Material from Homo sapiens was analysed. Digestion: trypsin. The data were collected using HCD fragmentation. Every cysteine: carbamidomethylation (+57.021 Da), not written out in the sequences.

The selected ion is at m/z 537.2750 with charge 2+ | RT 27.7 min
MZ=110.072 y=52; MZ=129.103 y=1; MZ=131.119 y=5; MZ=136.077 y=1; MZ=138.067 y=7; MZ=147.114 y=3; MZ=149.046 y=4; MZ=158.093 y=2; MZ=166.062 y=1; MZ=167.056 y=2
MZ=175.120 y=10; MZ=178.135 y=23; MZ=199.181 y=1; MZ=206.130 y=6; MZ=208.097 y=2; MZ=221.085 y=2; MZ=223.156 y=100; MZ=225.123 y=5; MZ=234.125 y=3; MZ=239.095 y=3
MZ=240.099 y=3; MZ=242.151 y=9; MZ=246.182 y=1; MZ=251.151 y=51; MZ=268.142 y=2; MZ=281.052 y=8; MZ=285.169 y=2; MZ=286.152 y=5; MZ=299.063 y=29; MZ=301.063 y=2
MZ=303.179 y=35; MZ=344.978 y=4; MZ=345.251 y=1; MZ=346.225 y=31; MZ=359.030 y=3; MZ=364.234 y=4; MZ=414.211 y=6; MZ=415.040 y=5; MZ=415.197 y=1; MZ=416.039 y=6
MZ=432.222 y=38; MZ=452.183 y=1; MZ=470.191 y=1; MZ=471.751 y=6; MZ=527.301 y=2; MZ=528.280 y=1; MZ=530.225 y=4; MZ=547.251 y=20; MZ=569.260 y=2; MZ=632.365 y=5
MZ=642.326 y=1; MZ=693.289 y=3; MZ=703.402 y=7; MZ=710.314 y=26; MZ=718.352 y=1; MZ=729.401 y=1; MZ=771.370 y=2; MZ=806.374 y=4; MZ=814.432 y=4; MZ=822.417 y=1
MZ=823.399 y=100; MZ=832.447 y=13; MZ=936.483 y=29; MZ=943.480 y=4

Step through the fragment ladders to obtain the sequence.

A precursor at m/z 537.2750 with charge 2+ means a neutral mass of 1072.535 Da.

Stepping through the y ions from the C-terminus, beginning from water plus a proton (19.018):
y1 175.120: +156.102 = R
y2 303.179: +128.059 = Q
y3 432.222: +129.043 = E
y4 547.251: +115.029 = a gap consistent with D
y5 710.314: +163.063 = Y
y6 823.399: +113.085 = L/I
y7 936.483: +113.084 = L/I
Interval from the last y ion to the full peptide (MH+): 137.06 = H

b series (read from the N-terminus; start 1.007, a proton):
b2 251.151: +250.144 = possibly H + L/I (order not shown)
b3 364.234: +113.083 = L/I
b4 527.301: +163.067 = Y
b5 642.326: +115.025 = a gap consistent with D
b6 771.370: +129.044 = E
The gap from the last b ion to the whole peptide (MH+, less water) is 284.16, which corresponds to possibly Q + R (order not shown)

The steps fix HLLY{115.025}EQR, where a mass stands for residues that they leave open. L = Leu or Ile.

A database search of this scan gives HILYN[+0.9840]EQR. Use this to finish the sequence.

115.025 Da is N[+0.9840], whose residues add up to 115.027.
Peptide mass: 1072.530 Da (calculated).

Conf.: very high
Explained peaks:
mz,ion
175.120,y1
303.179,y2
432.222,y3
547.251,y4
710.314,y5
823.399,y6
936.483,y7
251.151,b2
364.234,b3
527.301,b4
642.326,b5
771.370,b6
158.093,y1-17
285.169,y2-18
286.152,y2-17
414.211,y3-18
415.197,y3-17
530.225,y4-17
693.289,y5-17
806.374,y6-17
346.225,b3-18
223.156,a2
110.072,imm H
136.077,imm Y